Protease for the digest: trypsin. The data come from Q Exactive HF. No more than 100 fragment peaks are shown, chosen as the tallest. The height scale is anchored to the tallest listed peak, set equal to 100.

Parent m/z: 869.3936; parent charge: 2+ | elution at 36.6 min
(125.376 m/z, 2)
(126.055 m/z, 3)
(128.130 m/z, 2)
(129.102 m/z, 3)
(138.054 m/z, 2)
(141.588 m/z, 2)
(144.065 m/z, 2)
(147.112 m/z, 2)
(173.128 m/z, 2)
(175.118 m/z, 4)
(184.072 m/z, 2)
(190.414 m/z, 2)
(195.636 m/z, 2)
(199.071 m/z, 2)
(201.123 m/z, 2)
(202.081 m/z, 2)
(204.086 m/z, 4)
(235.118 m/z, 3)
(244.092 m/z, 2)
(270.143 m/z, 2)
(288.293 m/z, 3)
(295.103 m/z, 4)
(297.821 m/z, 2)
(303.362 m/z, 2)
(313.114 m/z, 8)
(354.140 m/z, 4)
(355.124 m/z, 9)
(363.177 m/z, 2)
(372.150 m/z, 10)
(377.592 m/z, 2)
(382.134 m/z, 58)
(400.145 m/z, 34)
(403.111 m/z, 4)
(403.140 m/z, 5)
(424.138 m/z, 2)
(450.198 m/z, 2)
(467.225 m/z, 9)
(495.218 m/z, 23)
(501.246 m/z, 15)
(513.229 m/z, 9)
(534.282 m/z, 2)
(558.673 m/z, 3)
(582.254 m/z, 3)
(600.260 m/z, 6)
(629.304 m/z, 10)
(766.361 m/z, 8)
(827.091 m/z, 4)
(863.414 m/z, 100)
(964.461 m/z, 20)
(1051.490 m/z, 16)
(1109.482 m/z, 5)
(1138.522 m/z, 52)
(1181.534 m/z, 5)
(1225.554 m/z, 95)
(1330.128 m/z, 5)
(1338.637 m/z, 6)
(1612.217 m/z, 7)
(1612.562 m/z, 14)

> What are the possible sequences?
[Gln->pyro-Glu]-QSNSLSSSTPHQYYR
Confidence: very high
Also possible: none close

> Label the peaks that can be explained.
y(1) at 175.118; y(3) at 501.246; y(4) at 629.304; y(5) at 766.361; y(6) at 863.414; y(7) at 964.461; y(8) at 1051.490; y(9) at 1138.522; y(10) at 1225.554; y(11) at 1338.637; b(2) at 199.071; b(3) at 313.114; b(4) at 400.145; b(5) at 513.229; b(6) at 600.260; b(11) at 1109.482; b(3)-H2O at 295.103; b(4)-H2O at 382.134; b(5)-H2O at 495.218; b(6)-H2O at 582.254; a(4) at 372.150; internal-SL-CO at 173.128; internal-SN-H2O at 184.072; internal-SL at 201.123; internal-SN at 202.081; internal-PH at 235.118; internal-PHQ at 363.177

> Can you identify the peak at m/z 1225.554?
That's y(10) at m/z 1225.554, in other words the last 10 residues (SSSTPHQYYR), charge 1+.

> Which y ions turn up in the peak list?
y1, y3, y4, y5, y6, y7, y8, y9, y10 and y11.